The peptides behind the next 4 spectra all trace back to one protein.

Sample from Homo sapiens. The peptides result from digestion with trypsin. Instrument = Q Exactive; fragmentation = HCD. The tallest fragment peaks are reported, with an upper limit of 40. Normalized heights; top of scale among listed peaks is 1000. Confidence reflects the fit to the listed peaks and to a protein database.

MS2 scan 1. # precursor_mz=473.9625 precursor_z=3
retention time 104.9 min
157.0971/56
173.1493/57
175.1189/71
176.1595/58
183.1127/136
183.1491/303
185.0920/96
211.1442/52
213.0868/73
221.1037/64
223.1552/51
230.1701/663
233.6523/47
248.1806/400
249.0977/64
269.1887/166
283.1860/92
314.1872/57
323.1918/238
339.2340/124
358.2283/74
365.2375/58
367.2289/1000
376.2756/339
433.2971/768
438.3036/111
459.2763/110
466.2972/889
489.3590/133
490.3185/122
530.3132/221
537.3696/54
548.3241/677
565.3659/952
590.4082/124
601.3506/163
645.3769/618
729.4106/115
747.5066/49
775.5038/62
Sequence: [TMT6plex]-HVVPLPDGK[TMT6plex]
Confidence: 0.99
Peak identities: 183.1491 = PL-CO internal; 185.0920 = PD-CO internal; 211.1442 = PL internal; 213.0868 = PD internal; 230.1701 = cleaved tag; 233.6523 = b2++; 283.1860 = b3++; 314.1872 = y4-H2O++; 323.1918 = y4++; 339.2340 = a1; 367.2289 = b1; 376.2756 = y1; 433.2971 = y2; 438.3036 = a2; 466.2972 = b2; 530.3132 = y3-H2O; 537.3696 = a3; 548.3241 = y3; 565.3659 = b3; 645.3769 = y4; 747.5066 = a5; 775.5038 = b5

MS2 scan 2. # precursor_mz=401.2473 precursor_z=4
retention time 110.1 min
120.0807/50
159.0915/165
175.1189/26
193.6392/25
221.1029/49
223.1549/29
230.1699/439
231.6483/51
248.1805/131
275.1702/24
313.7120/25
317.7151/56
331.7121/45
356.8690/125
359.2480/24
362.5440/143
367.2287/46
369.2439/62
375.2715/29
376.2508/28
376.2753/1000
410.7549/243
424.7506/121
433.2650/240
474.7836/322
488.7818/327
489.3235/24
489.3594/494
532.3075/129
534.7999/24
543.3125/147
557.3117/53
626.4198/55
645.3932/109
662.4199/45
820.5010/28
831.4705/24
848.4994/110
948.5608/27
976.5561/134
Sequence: [TMT6plex]-RYLWQHLK[TMT6plex]
Confidence: 0.99
Peak identities: 159.0915 = imm(W); 193.6392 = b1++; 230.1699 = cleaved tag; 275.1702 = b2++; 313.7120 = y3++; 331.7121 = b3++; 359.2480 = y1-NH3; 376.2753 = y1; 424.7506 = b4++; 488.7818 = b5++; 489.3594 = y2; 532.3075 = b2-NH3; 557.3117 = b6++; 626.4198 = y3; 645.3932 = b3-NH3; 662.4199 = b3; 820.5010 = a4; 831.4705 = b4-NH3; 848.4994 = b4; 948.5608 = a5; 976.5561 = b5

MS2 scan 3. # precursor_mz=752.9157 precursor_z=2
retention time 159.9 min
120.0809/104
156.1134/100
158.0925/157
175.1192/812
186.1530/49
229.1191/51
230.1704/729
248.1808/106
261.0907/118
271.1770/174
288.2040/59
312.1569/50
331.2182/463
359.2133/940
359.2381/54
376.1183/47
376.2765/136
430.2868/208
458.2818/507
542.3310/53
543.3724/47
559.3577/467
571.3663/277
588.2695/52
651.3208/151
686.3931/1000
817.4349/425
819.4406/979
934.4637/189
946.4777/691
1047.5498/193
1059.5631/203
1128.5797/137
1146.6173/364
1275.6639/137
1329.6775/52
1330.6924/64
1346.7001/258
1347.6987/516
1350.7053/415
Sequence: [TMT6plex]-EVIDMELSALR
Confidence: 0.99
Peak identities: 158.0925 = y1-NH3; 175.1192 = y1; 229.1191 = ID internal; 230.1704 = cleaved tag; 261.0907 = ME internal; 271.1770 = y2-NH3; 288.2040 = y2; 331.2182 = a1; 359.2133 = b1; 359.2381 = y3; 376.1183 = DME internal; 430.2868 = a2; 458.2818 = b2; 542.3310 = y5-NH3; 543.3724 = a3; 559.3577 = y5; 571.3663 = b3; 686.3931 = b4; 817.4349 = b5; 819.4406 = y7; 934.4637 = y8; 946.4777 = b6; 1047.5498 = y9; 1059.5631 = b7; 1128.5797 = b8-H2O; 1146.6173 = y10

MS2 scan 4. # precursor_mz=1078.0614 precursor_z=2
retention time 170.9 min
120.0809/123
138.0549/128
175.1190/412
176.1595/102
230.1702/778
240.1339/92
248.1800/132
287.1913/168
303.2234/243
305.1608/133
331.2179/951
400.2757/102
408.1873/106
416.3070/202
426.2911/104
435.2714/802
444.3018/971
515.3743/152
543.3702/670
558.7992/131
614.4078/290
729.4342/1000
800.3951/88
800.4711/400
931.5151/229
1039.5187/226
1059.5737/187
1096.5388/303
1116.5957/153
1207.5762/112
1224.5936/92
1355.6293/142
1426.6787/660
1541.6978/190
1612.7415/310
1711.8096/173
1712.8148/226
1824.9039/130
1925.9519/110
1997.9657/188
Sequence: [TMT6plex]-TIVADAMQGPAAYSDLFR
Confidence: 0.99
Peak identities: 120.0809 = imm(F); 175.1190 = y1; 230.1702 = cleaved tag; 240.1339 = PAA internal; 303.2234 = a1; 305.1608 = y2-NH3; 331.2179 = b1; 416.3070 = a2; 426.2911 = b2-H2O; 435.2714 = y3; 444.3018 = b2; 515.3743 = a3; 543.3702 = b3; 614.4078 = b4; 729.4342 = b5; 800.3951 = y6; 800.4711 = b6; 931.5151 = b7; 1039.5187 = y9; 1059.5737 = b8; 1096.5388 = y10; 1116.5957 = b9; 1207.5762 = y11-NH3; 1224.5936 = y11; 1355.6293 = y12; 1426.6787 = y13; 1541.6978 = y14; 1612.7415 = y15; 1711.8096 = y16; 1712.8148 = y16 M+1; 1824.9039 = y17

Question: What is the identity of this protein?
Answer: E3 ubiquitin-protein ligase RNF213 (RNF213, Q63HN8).